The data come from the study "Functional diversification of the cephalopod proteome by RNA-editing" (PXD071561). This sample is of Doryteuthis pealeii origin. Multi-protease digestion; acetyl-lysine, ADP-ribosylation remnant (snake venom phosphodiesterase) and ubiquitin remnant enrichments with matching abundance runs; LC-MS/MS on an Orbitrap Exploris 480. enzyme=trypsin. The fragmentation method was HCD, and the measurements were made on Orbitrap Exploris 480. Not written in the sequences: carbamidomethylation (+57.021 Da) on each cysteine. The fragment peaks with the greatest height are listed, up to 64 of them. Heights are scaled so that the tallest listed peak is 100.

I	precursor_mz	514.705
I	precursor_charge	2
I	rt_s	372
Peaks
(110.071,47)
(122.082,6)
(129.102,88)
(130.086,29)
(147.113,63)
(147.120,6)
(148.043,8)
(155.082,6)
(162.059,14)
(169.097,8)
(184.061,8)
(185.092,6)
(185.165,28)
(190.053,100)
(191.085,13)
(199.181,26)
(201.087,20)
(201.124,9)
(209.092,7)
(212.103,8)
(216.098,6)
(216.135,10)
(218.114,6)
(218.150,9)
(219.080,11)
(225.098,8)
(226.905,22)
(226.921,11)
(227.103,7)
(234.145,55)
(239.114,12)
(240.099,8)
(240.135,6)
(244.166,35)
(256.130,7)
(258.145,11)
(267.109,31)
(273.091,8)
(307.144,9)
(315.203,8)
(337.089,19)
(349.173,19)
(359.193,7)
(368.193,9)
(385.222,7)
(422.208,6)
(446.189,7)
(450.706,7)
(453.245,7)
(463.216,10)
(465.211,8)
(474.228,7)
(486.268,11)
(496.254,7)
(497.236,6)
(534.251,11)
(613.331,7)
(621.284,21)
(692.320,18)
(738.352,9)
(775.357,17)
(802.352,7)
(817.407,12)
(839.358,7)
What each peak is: [(147.11, "y1"), (234.15, "y2"), (349.17, "y3"), (463.22, "y4"), (534.25, "y5"), (621.28, "y6"), (692.32, "y7"), (839.36, "y8"), (190.05, "b1"), (337.09, "b2"), (129.10, "y1-H2O"), (130.09, "y1-NH3"), (216.14, "y2-H2O"), (446.19, "y4-NH3"), (775.36, "y8-CH4SO"), (273.09, "b2-CH4SO"), (162.06, "a1")]
Peptide: [+42.0106]-M[+15.9949]M[+15.9949]ASANDSK, probability 99%
Modified residues: acetylation on the N-terminus, oxidation on M1 and oxidation on M2
Formula: C38H65N11O18S2
Monoisotopic mass: 1027.3950 Da
Explained intensity: 48%
Cleavages seen: 8 of 8